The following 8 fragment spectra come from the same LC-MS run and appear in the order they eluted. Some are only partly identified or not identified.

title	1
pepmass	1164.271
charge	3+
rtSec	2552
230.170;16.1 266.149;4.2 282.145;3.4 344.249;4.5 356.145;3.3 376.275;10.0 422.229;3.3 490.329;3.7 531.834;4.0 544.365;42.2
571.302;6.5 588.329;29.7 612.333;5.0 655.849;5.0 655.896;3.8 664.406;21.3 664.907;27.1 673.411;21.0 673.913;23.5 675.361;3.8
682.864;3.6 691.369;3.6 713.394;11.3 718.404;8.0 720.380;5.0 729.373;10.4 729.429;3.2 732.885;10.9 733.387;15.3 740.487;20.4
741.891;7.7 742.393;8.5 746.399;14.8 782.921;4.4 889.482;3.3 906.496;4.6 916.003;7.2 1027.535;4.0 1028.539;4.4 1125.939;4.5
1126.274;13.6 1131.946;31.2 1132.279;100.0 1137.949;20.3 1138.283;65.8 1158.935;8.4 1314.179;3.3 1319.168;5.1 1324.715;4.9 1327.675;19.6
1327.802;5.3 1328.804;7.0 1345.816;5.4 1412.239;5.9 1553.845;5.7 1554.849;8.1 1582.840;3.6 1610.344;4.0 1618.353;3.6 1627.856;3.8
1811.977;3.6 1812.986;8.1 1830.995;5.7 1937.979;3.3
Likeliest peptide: [TMT6plex]-RSDSAPPSPVSATVPEEEPPAPRS[Phospho]PVPAK[TMT6plex] [very strong]
Labelled peaks: 376.275 = y_1; 544.365 = y_3; 740.487 = y_5; 713.394 = y_11^2; 588.329 = b_3; 675.361 = b_4; 746.399 = b_5; 422.229 = b_6^2; 1027.535 = b_8; 612.333 = b_10^2; 655.849 = b_11^2; 691.369 = b_12^2; 741.891 = b_13^2; 889.482 = y_6-H2O; 531.834 = y_8-H3PO4^2; 1327.802 = y_11-H3PO4; 664.406 = y_11-H3PO4^2; 1811.977 = y_15-H3PO4; 906.496 = y_15-H3PO4^2; 571.302 = b_3-NH3; 729.373 = b_5-NH3; 732.885 = b_13-H2O^2; 718.404 = a_5; 266.149 = int(APP); 282.145 = int(PPS); 356.145 = int(PEE); 230.170 = cleaved tag; 664.907 = y_11-H3PO4^2+i; 733.387 = b_13-H2O^2+i; 742.393 = b_13^2+i; 1028.539 = b_8+i; 1328.804 = y_11-H3PO4+i

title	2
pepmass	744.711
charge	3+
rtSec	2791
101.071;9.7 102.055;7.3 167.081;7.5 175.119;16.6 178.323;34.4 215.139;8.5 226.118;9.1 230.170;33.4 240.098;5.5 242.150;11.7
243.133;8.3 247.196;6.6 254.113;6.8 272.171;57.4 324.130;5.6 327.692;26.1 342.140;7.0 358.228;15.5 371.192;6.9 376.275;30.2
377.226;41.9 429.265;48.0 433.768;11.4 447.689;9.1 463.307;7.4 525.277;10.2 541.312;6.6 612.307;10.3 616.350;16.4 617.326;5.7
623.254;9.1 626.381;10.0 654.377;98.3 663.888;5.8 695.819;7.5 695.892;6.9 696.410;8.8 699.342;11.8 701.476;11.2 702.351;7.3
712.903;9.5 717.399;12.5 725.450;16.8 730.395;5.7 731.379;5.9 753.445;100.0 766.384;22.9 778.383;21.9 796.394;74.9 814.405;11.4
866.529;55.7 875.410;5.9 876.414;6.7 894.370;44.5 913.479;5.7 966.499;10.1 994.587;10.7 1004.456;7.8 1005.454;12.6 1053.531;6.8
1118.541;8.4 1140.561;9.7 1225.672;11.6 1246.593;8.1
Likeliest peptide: [TMT6plex]-QAPQVLQSSGLPSSPSS[Phospho]PR [strong]; alternatively [TMT6plex]-QAPQVLQSSGLPSSPS[Phospho]SPR [very weak]
Labelled peaks under the best match: 175.119 = y_1; 272.171 = y_2; 623.254 = y_5; 894.370 = y_8; 447.689 = y_8^2; 358.228 = b_1; 429.265 = b_2; 654.377 = b_4; 753.445 = b_5; 866.529 = b_6; 994.587 = b_7; 1225.672 = b_10; 525.277 = y_5-H3PO4; 612.307 = y_6-H3PO4; 699.342 = y_7-H3PO4; 796.394 = y_8-H3PO4; 966.499 = y_10-H3PO4; 1053.531 = y_11-H3PO4; 1140.561 = y_12-H3PO4; 626.381 = a_4; 725.450 = a_5; 226.118 = int(PQ); 242.150 = int(LQ); 101.071 = immonium Q; 230.170 = cleaved tag

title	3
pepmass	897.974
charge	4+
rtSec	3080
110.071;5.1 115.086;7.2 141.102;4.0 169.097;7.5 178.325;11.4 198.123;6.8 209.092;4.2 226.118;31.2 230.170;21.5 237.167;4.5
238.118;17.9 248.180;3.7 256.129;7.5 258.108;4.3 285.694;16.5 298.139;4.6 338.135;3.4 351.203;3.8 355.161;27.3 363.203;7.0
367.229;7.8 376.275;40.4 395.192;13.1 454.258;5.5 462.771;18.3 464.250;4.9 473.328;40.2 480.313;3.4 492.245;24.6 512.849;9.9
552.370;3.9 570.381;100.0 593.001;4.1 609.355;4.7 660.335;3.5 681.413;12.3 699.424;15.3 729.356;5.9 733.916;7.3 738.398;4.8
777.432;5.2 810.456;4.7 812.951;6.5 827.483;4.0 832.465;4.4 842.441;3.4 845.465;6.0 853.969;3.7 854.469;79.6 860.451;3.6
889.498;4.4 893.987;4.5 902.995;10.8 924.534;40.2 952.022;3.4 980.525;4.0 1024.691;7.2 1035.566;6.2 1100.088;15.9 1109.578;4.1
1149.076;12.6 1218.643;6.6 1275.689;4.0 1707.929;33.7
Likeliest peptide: [TMT6plex]-HLEELEEK[TMT6plex]SAT[Phospho]PPPAEPASLPQEPPK[TMT6plex] [very strong]
Labelled peaks: 376.275 = y_1; 473.328 = y_2; 237.167 = y_2^2; 570.381 = y_3; 285.694 = y_3^2; 699.424 = y_4; 827.483 = y_5; 924.534 = y_6; 462.771 = y_6^2; 367.229 = b_1; 480.313 = b_2; 609.355 = b_3; 738.398 = b_4; 980.525 = b_6; 733.916 = b_8^2; 777.432 = b_9^2; 812.951 = b_10^2; 1149.076 = b_16^2; 552.370 = y_3-H2O; 681.413 = y_4-H2O; 810.456 = y_5-NH3; 454.258 = y_6-NH3^2; 1707.929 = b_11-H3PO4; 854.469 = b_11-H3PO4^2; 902.995 = b_12-H3PO4^2; 1035.566 = b_15-H3PO4^2; 1100.088 = b_16-H3PO4^2; 141.102 = int(PA-CO); 169.097 = int(PA); 198.123 = int(PQ-CO); 226.118 = int(PQ); 238.118 = int(PAS-H2O); 256.129 = int(PAS); 258.108 = int(QE); 298.139 = int(PAE); 355.161 = int(PQE); 363.203 = int(PPPA); 395.192 = int(PPAE); 492.245 = int(PPPAE); 110.071 = immonium H; 230.170 = cleaved tag

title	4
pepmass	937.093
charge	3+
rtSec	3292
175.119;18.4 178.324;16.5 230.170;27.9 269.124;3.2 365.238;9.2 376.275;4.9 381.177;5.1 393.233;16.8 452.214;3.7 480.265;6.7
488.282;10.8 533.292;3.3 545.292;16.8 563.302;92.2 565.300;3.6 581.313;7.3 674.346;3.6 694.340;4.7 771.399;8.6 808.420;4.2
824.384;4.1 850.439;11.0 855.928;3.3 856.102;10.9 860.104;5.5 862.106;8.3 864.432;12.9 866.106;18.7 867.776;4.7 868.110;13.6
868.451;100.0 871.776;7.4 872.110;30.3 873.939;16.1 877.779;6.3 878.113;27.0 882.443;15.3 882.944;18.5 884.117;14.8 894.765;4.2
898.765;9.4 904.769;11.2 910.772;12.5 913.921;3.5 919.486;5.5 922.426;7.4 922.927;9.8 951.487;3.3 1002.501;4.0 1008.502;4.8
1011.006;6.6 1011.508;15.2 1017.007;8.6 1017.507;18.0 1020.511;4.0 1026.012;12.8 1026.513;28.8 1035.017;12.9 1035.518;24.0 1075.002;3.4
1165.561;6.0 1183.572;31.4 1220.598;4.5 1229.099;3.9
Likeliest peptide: [TMT6plex]-YST[Phospho]PPGEALERYST[Phospho]PPGEALER [moderate]; alternatively [TMT6plex]-YST[Phospho]PPGEALERYS[Phospho]TPPGEALER [very weak]; alternatively [TMT6plex]-YSTPPGEALERY[Phospho]ST[Phospho]PPGEALER [very weak]; alternatively [TMT6plex]-YSTPPGEALERYS[Phospho]T[Phospho]PPGEALER [very weak]
Labelled peaks under the best match: 175.119 = y_1; 488.282 = y_4; 674.346 = y_6; 771.399 = y_7; 868.451 = y_8; 1075.002 = y_19^2; 393.233 = b_1; 480.265 = b_2; 850.439 = y_8-H2O; 951.487 = y_9-H3PO4; 1026.012 = y_19-H3PO4^2; 563.302 = b_3-H3PO4; 922.426 = b_14-H3PO4^2; 365.238 = a_1; 381.177 = int(PPGE); 452.214 = int(PPGEA); 565.300 = int(PPGEAL); 230.170 = cleaved tag; 922.927 = b_14-H3PO4^2+i; 1026.513 = y_19-H3PO4^2+i

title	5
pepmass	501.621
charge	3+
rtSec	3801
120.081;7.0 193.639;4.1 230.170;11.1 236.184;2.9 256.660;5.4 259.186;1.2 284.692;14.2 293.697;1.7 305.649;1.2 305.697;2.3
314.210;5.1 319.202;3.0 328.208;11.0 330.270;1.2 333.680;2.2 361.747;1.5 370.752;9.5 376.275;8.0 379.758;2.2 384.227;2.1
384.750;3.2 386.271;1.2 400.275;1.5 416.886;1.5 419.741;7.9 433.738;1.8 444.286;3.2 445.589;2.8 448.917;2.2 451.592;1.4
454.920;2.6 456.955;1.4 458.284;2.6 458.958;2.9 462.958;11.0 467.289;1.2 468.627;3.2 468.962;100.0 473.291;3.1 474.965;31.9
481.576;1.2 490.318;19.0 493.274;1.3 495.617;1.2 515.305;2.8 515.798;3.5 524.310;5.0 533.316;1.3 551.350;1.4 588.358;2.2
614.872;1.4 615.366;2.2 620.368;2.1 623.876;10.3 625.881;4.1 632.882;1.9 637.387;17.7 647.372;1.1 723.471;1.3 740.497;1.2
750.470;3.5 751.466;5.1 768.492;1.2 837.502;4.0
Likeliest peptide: [TMT6plex]-RLS[Phospho]SLFNK[TMT6plex] [very strong]
Labelled peaks: 376.275 = y_1; 490.318 = y_2; 637.387 = y_3; 750.470 = y_4; 837.502 = y_5; 386.271 = b_1; 193.639 = b_1^2; 333.680 = b_3^2; 433.738 = b_5^2; 473.291 = y_2-NH3; 284.692 = b_3-H3PO4^2; 328.208 = b_4-H3PO4^2; 768.492 = b_5-H3PO4; 384.750 = b_5-H3PO4^2; 458.284 = b_6-H3PO4^2; 515.305 = b_7-H3PO4^2; 468.962 = precursor-H3PO4^3; 495.617 = precursor-H2O^3; 120.081 = immonium F; 230.170 = cleaved tag

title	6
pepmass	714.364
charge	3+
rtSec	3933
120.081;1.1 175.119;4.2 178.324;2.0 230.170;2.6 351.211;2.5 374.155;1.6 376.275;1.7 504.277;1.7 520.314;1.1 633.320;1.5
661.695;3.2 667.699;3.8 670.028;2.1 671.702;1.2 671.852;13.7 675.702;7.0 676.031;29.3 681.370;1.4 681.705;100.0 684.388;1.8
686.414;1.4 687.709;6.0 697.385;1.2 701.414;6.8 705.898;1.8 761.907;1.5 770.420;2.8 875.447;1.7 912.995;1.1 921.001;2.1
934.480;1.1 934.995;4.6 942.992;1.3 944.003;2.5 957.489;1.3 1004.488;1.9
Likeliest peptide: [TMT6plex]-LRSDLS[Phospho]RELEEISER [strong]
Labelled peaks: 175.119 = y_1; 504.277 = y_4; 633.320 = y_5; 875.447 = y_7; 1004.488 = y_8; 701.414 = b_4; 351.211 = b_4^2; 671.852 = y_11-H3PO4^2; 684.388 = b_4-NH3; 520.314 = b_7-H3PO4^2; 705.898 = b_10-H3PO4^2; 770.420 = b_11-H3PO4^2; 934.995 = b_14-H3PO4^2; 681.705 = precursor-H3PO4^3; 230.170 = cleaved tag

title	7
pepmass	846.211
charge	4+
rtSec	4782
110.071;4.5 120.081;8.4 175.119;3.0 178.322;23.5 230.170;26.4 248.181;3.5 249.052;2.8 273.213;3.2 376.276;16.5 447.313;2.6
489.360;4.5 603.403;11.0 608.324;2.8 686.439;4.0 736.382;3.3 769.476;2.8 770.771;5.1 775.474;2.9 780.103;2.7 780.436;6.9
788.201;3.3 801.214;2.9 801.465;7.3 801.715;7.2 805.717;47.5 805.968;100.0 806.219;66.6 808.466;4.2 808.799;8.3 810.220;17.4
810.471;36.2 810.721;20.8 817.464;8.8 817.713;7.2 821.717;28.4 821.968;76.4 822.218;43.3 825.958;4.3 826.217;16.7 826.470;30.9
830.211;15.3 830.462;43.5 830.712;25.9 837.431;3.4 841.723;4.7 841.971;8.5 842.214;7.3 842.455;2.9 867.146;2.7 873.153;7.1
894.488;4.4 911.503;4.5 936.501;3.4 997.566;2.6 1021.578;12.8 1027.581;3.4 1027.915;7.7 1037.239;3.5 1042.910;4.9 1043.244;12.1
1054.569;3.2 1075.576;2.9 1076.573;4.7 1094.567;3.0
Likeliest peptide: [TMT6plex]-GSSFQTVSALFRENLNK[TMT6plex]LM[Oxidation]T[Phospho]NLK[TMT6plex] [moderate]; alternatively [TMT6plex]-GSSFQTVS[Phospho]ALFRENLNK[TMT6plex]LM[Oxidation]TNLK[TMT6plex] [very weak]
Labelled peaks under the best match: 376.276 = y_1; 489.360 = y_2; 603.403 = y_3; 608.324 = b_4; 736.382 = b_5; 837.431 = b_6; 936.501 = b_7; 1094.567 = b_9; 780.103 = b_17^3; 686.439 = y_4-H3PO4; 821.717 = precursor-H3PO4^4; 830.211 = precursor-CH4SO^4; 120.081 = immonium F; 230.170 = cleaved tag; 780.436 = b_17^3+i; 821.968 = precursor-H3PO4^4+i; 822.218 = precursor-H3PO4^4+2i; 830.462 = precursor-CH4SO^4+i; 830.712 = precursor-CH4SO^4+2i

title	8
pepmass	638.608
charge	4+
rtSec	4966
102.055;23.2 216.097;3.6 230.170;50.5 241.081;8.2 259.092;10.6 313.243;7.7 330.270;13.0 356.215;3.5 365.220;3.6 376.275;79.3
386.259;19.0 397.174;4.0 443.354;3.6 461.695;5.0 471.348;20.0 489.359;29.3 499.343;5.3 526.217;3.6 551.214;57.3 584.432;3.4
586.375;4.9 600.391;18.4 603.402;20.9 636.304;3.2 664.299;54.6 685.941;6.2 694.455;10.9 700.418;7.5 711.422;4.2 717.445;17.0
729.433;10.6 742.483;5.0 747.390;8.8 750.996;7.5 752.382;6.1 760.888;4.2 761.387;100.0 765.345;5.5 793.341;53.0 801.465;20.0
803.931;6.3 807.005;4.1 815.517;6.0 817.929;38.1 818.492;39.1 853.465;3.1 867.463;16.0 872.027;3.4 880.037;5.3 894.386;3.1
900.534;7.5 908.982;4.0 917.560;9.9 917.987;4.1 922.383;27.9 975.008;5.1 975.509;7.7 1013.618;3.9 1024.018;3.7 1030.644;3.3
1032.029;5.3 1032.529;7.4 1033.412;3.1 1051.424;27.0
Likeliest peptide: [TMT6plex]-C[Methylthio]GDLEEELK[TMT6plex]IVTNNLK[TMT6plex] [very strong]
Labelled peaks: 376.275 = y_1; 489.359 = y_2; 603.402 = y_3; 717.445 = y_4; 818.492 = y_5; 917.560 = y_6; 1030.644 = y_7; 694.455 = y_8^2; 750.996 = y_9^2; 815.517 = y_10^2; 880.037 = y_11^2; 551.214 = b_3; 664.299 = b_4; 793.341 = b_5; 922.383 = b_6; 1051.424 = b_7; 761.387 = b_9^2; 817.929 = b_10^2; 867.463 = b_11^2; 917.987 = b_12^2; 975.008 = b_13^2; 1032.029 = b_14^2; 471.348 = y_2-H2O; 586.375 = y_3-NH3; 700.418 = y_4-NH3; 801.465 = y_5-NH3; 900.534 = y_6-NH3; 1013.618 = y_7-NH3; 685.941 = y_8-NH3^2; 742.483 = y_9-NH3^2; 807.005 = y_10-NH3^2; 1033.412 = b_7-H2O; 752.382 = b_9-H2O^2; 908.982 = b_12-H2O^2; 636.304 = a_4; 765.345 = a_5; 894.386 = a_6; 216.097 = int(TN); 241.081 = int(EE-H2O); 259.092 = int(EE); 584.432 = int(LK[TMT6plex]I); 600.391 = int(ELK[TMT6plex]); 729.433 = int(EELK[TMT6plex]); 102.055 = immonium E; 230.170 = cleaved tag; 975.509 = b_13^2+i; 1032.529 = b_14^2+i

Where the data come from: The sample was sourced from Mus musculus. Experimental condition: strain: C57BL/6J; material: quadriceps muscle; extract: TiO2 phosphopeptide enrichment (acetyl-lysine flow-through); sex: female; mixed groups: young, aged, aged + Corylin, pooled reference. The enzyme used for digestion was trypsin. Data acquired on Orbitrap Fusion Lumos.